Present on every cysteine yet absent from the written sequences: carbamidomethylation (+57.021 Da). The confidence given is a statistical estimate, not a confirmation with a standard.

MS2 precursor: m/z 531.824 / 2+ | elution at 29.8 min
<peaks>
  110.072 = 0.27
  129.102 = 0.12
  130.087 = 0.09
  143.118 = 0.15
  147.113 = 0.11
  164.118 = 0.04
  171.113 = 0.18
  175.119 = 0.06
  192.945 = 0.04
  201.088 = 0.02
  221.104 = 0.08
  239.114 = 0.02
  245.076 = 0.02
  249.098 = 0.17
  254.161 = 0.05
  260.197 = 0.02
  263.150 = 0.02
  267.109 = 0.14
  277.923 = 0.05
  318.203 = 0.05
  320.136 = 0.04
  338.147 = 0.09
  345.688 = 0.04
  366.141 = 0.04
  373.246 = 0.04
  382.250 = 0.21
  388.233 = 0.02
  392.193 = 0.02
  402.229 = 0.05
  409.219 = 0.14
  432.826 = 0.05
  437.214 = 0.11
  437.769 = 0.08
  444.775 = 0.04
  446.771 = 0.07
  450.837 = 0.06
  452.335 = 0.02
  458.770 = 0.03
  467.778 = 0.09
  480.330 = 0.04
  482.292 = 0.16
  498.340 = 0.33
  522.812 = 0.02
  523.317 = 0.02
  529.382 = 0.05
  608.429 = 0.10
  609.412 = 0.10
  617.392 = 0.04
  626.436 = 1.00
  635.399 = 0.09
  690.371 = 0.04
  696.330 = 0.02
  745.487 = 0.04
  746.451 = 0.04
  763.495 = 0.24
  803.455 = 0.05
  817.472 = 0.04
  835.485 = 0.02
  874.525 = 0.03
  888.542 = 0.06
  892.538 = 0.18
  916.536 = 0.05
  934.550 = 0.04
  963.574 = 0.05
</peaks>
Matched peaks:
* 626.436 = y5
* 110.072 = immonium H
* 763.495 = y6
* 382.250 = y6++
* 892.538 = y7
* 171.113 = b2
* 249.098 = internal EH-H2O
* 482.292 = y8++
* 143.118 = a2
* 267.109 = internal EH
* 409.219 = a4
* 129.102 = y1-H2O
* 437.214 = b4
* 147.113 = y1
* 609.412 = y5-NH3
* 338.147 = internal AEH
* 130.087 = y1-NH3
* 437.769 = y7-H2O++
* 446.771 = y7++
* 888.542 = a8
* 916.536 = b8
* 529.382 = y4
* 803.455 = b7
* 963.574 = y8
* 254.161 = internal PR
* 402.229 = b7++
* 690.371 = b6
* 320.136 = internal AEH-H2O
* 480.330 = internal PRLL
* 345.688 = b6++
* 874.525 = y7-H2O
* 458.770 = b8++
* 260.197 = y2
* 523.317 = precursor-NH3++
* 239.114 = internal EH-CO
* 201.088 = internal AE
Rank 1: VAEHPRLLK (0.99)
Elemental formula: C48H83N15O12
Matched intensity: 74%
Backbone bonds with an ion: 8 of 8
From protein: N-acetylgalactosamine kinase (GALK2, Q01415)
Organism: Homo sapiens

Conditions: The material is from Homo sapiens. MS/MS fragmentation: HCD.